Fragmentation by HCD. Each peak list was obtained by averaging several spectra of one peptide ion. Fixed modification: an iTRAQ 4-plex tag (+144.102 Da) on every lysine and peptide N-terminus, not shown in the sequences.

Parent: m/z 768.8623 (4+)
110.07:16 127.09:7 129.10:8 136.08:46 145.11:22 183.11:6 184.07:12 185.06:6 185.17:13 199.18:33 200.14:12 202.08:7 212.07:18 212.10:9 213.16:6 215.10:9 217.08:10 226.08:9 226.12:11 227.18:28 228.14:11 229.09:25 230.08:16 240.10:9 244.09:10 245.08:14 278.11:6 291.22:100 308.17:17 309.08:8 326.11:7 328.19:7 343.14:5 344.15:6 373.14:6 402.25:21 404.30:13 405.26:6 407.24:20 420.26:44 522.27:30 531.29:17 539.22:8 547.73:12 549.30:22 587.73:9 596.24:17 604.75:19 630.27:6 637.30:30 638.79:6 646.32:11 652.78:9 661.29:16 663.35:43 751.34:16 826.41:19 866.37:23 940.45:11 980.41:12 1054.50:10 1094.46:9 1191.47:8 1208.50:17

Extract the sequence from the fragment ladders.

Given a precursor m/z of 768.8623 and a charge of 4+, the neutral mass equals 3071.420 Da.

From a start of water plus a proton (19.018), the y ions read from the C-terminal end:
y1 291.22: +272.20 = K(+144.10)
y2 420.26: +129.04 = E
y3 549.30: +129.04 = E
y4 663.35: +114.05 = N
y5 826.41: +163.06 = Y
y6 940.45: +114.04 = N
y7 1054.50: +114.05 = N
Interval from the last y ion to the full peptide (MH+): 2017.93 = a stretch of undetermined residues

b-ion series, N-terminus onward, starting at 1.007 (a proton):
b1 308.17: +307.16 = Y with the terminal +144.10
b2 407.24: +99.07 = V
b3 522.27: +115.03 = D
b4 637.30: +115.03 = D
b5 751.34: +114.04 = N
b6 866.37: +115.03 = D
b7 980.41: +114.04 = N
b8 1094.46: +114.05 = N
b9 1208.50: +114.04 = N

Between the cleavages of b 1208.50 and y 1054.50, by the precursor mass: 810.43 = a stretch of undetermined residues

Combined: YVDDNDNNN{810.43}NNYNEEK. These steps give only the mass of each gap.

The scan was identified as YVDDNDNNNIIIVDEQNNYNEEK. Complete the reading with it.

IIIVDEQ accounts for the 810.43 gap (calc. 810.449).
Whole peptide: calculated 3071.420 Da, measured 3071.420.

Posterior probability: 99%
Annotated peaks: 291.22 [y_1], 420.26 [y_2], 549.30 [y_3], 663.35 [y_4], 826.41 [y_5], 940.45 [y_6], 1054.50 [y_7], 308.17 [b_1], 407.24 [b_2], 522.27 [b_3], 637.30 [b_4], 751.34 [b_5], 866.37 [b_6], 980.41 [b_7], 1094.46 [b_8], 1208.50 [b_9], 402.25 [y_2-H2O], 531.29 [y_3-H2O], 646.32 [y_4-NH3], 1191.47 [b_9-NH3], 185.17 [internal-IV-CO], 199.18 [internal-II-CO], 200.14 [internal-NI-CO], 202.08 [internal-DN-CO], 213.16 [internal-IV], 215.10 [internal-VD], 217.08 [internal-DE-CO], 226.08 [internal-NE-H2O], 227.18 [internal-II], 228.14 [internal-NI], 229.09 [internal-NN], 230.08 [internal-DN], 244.09 [internal-NE], 245.08 [internal-DE], 278.11 [internal-NY], 328.19 [internal-IVD], 343.14 [internal-NNN], 344.15 [internal-VDE], 373.14 [internal-DEQ], 136.08 [immonium Y], 145.11 [intact tag]